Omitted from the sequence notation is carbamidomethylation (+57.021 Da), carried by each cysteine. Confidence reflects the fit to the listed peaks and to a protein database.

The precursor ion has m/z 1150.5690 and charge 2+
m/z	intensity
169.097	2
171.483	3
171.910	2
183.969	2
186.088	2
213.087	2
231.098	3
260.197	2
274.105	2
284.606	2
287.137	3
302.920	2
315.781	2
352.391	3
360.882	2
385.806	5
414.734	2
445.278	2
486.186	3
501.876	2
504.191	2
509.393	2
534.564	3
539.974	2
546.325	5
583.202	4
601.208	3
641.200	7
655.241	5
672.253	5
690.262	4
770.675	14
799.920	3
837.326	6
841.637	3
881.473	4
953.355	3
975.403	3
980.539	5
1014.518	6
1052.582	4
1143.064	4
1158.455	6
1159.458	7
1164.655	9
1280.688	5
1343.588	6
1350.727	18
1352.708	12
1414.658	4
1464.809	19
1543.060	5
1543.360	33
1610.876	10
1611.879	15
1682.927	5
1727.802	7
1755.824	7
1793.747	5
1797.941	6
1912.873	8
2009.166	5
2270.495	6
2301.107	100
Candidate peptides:
- SGETEDAFIADLAVALETGQIK, carrying a sodium ion in place of a proton (+21.982 Da) at an undetermined site | good
Precursor neutral mass: 2299.123 Da
Fragment annotation: y2 +IK = 260.20, y4 +GQ = 445.28, y5 +T = 546.33, y8 +ALE[Cation:Na] = 881.47, y9 +V = 980.54, y11 +LA = 1164.66, y13 +AD = 1350.73, y15 +FI = 1610.88, b3 +SGE = 274.11, b5 +TE = 504.19, b7 +DA = 690.26, b8 +F = 837.33, b19 = 1912.87, b5-H2O = 486.19, b6-H2O = 601.21, b7-H2O = 672.25, int(TGQ) = 287.14, y15 isotope = 1611.88

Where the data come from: Sample details: organism: Treponema phagedenis; material: cell pellet. Protein cleavage by trypsin. The peptides were measured on Q Exactive.